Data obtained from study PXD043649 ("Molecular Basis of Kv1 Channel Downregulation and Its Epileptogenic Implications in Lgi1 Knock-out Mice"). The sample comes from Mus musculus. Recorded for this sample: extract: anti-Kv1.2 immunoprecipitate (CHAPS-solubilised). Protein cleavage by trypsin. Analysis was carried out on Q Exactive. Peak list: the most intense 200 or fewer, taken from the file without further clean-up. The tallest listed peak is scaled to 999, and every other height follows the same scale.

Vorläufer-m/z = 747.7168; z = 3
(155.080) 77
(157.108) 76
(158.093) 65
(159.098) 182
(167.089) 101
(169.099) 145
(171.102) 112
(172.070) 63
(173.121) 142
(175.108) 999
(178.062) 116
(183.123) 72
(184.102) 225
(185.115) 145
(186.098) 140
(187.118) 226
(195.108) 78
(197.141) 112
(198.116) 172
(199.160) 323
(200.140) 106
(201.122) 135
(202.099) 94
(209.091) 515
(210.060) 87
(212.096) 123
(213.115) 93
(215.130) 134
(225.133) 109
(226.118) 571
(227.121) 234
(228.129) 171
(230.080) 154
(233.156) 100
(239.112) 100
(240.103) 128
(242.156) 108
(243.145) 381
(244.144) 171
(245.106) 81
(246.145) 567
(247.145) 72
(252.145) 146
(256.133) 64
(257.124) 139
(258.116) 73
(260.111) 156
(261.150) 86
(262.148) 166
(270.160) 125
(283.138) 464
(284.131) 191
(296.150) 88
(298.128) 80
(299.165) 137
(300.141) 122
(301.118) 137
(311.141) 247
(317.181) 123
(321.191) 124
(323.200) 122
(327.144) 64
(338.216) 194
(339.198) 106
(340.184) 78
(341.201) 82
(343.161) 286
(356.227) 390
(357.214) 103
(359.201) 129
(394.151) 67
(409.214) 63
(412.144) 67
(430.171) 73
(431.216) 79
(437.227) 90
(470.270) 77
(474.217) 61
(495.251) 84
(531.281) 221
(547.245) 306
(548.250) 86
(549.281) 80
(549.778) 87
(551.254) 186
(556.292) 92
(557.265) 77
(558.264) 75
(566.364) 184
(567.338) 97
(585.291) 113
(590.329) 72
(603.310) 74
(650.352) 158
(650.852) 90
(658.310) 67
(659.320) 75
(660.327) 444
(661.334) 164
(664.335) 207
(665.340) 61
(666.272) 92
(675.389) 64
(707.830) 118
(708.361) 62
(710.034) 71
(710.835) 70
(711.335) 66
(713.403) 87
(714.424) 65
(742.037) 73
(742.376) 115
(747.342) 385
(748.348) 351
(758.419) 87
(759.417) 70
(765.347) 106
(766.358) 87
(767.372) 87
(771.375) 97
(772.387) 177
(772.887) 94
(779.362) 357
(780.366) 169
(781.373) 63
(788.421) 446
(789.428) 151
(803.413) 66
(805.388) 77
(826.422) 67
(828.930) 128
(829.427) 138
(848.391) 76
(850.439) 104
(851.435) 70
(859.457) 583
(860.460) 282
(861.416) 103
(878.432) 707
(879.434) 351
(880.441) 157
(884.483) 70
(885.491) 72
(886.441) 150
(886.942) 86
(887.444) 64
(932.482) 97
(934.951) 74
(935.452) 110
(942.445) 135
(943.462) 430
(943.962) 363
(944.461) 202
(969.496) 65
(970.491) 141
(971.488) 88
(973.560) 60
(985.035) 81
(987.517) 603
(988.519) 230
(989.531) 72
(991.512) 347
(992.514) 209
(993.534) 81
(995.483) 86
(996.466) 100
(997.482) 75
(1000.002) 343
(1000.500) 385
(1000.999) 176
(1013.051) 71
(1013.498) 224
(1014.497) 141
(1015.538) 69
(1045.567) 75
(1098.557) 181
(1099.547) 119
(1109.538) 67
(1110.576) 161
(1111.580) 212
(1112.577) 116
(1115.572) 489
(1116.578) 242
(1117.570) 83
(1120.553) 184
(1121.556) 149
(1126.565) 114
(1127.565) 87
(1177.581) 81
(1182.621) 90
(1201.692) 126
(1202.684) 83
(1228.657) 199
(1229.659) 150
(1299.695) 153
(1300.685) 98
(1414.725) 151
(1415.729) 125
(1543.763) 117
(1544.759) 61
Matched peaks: 531.281 y4, 660.327 y5 +E, 788.421 y6 +K, 859.457 y7 +A, 987.517 y8 +Q, 1115.572 y9 +Q, 1228.657 y10 +L, 1299.695 y11 +A, 650.352 y11++, 1414.725 y12 +D, 1543.763 y13 +E, 772.387 y13++, 828.930 y14++ +L, 886.441 y15++ +D, 943.462 y16++ +N, 1000.002 y17++ +L, 243.145 b2 +NK, 356.227 b3 +L, 470.270 b4 +N, 585.291 b5 +D, 942.445 b8 +LED, 1126.565 b10 +AL, 157.108 y1-H2O, 158.093 y1-NH3, 969.496 y8-H2O, 970.491 y8-NH3, 1098.557 y9-NH3, 549.281 y9-H2O++, 549.778 y9-NH3++, 934.951 y16-NH3++, 225.133 b2-H2O, 226.118 b2-NH3, 338.216 b3-H2O, 339.198 b3-NH3, 995.483 b9-H2O, 996.466 b9-NH3, 1109.538 b10-NH3, 742.037 p-NH3+++, 343.161 internal LND, 650.852 y11++ M+1, 661.334 y5 M+1, 742.376 p-NH3+++ M+1, 772.887 y13++ M+1, 789.428 y6 M+1, 829.427 y14++ M+1, 860.460 y7 M+1, 886.942 y15++ M+1, 887.444 y15++ M+2, 935.452 y16-NH3++ M+1, 943.962 y16++ M+1, 944.461 y16++ M+2, 971.488 y8-NH3 M+1, 988.519 y8 M+1, 989.531 y8 M+2, 1000.500 y17++ M+1, 1000.999 y17++ M+2, 1116.578 y9 M+1, 1127.565 b10 M+1, 1229.659 y10 M+1, 1415.729 y12 M+1, 1544.759 y13 M+1
Proposed peptide: NKLNDLEDALQQAKED(+57.02)LAR
Probability: 65%
Lower-ranked matches: NKLNDLEDALQQAKE(+57.02)DLAR (5%); something unlisted (30%)
Measured neutral mass: 2240.129 Da